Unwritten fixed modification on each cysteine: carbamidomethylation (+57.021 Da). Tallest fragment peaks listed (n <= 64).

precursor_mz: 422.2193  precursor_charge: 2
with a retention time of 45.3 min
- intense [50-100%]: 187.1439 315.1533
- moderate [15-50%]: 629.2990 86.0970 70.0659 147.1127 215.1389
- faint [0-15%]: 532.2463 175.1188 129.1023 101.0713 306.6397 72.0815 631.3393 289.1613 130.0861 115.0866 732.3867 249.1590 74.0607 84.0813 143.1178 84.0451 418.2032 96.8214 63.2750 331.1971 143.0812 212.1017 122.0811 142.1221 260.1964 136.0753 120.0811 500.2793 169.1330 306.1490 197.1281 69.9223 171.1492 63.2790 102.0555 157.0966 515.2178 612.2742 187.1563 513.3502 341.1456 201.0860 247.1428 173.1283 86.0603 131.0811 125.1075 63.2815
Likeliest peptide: TLPNENR
Probability correct: 99%
Next best: none in contention
Calculated mass: 842.4246 Da
Mass error: -0.7 ppm
Bonds covered: 5 of 6
Interpreted peaks: 70.0659 imm(P), 74.0607 a1, 84.0451 imm(E-H2O), 86.0970 imm(L/I), 102.0555 imm(E), 175.1188 y1, 187.1439 a2, 197.1281 b2-H2O, 212.1017 internal PN, 215.1389 b2, 289.1613 y2, 306.1490 y5-H2O^2, 306.6397 y5-NH3^2, 315.1533 y5^2, 341.1456 internal PNE, 418.2032 y3, 515.2178 y4-NH3, 532.2463 y4, 612.2742 y5-NH3, 629.2990 y5

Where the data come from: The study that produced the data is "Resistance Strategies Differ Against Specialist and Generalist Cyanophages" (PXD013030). Recorded for this sample: organism: Synechococcus; treatment: cyanophage infection. The digestion used trypsin. The instrument in this experiment was Q Exactive; ions were fragmented by HCD.